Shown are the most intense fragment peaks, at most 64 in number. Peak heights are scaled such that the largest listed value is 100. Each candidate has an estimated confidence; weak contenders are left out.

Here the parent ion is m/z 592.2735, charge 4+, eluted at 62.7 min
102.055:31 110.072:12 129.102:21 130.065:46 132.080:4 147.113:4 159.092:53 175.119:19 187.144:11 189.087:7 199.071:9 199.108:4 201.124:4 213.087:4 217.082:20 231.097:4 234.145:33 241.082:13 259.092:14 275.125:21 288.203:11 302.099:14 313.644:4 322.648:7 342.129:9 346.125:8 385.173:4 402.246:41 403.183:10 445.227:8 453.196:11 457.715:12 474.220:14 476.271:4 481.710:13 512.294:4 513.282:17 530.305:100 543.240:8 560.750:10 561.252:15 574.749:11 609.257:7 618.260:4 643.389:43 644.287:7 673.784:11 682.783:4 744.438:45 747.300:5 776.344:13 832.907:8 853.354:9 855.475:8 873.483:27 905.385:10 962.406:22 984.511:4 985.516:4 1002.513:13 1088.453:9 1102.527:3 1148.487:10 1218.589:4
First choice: HHQASTNEGWSEEETLQNLR [0.99]
PTMs: none
Mass error: -1.4 ppm
Intensity explained: 78%
Cleavages seen: 17 of 19
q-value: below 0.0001
Observed mass: 2365.065 Da
Order not shown by the fragments: T6-N7
Annotation: 102.055 (imm E); 110.072 (imm H); 159.092 (imm W); 175.119 (y1); 189.087 (int. ST); 199.071 (int. SE-H2O); 213.087 (int. ET-H2O); 217.082 (int. SE); 231.097 (int. ET); 241.082 (int. EE-H2O); 259.092 (int. EE); 275.125 (b2); 288.203 (y2); 322.648 (b6-H2O++); 346.125 (int. SEE); 385.173 (b3-H2O); 402.246 (y3); 403.183 (b3); 453.196 (b8++); 474.220 (b4); 481.710 (b9++); 512.294 (y4-H2O); 513.282 (y4-NH3); 530.305 (y4); 543.240 (b5-H2O); 561.252 (b5); 574.749 (b10++); 609.257 (b11-H2O++); 618.260 (b11++); 643.389 (y5); 644.287 (b6-H2O); 673.784 (b12-H2O++); 682.783 (b12++); 744.438 (y6); 747.300 (b13++); 776.344 (b7); 853.354 (b15-H2O++); 855.475 (y7-H2O); 873.483 (y7); 905.385 (b8); 962.406 (b9); 984.511 (y8-H2O); 985.516 (y8-H2O 13C); 1002.513 (y8); 1148.487 (b10); 1218.589 (y10)

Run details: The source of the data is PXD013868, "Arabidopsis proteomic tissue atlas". Species: Arabidopsis thaliana. Conditions of this sample: strain: Columbia-0; genotype: wild type. Peptides were produced with trypsin as the protease. Peptides were fragmented with HCD and the spectra were recorded on Q Exactive HF.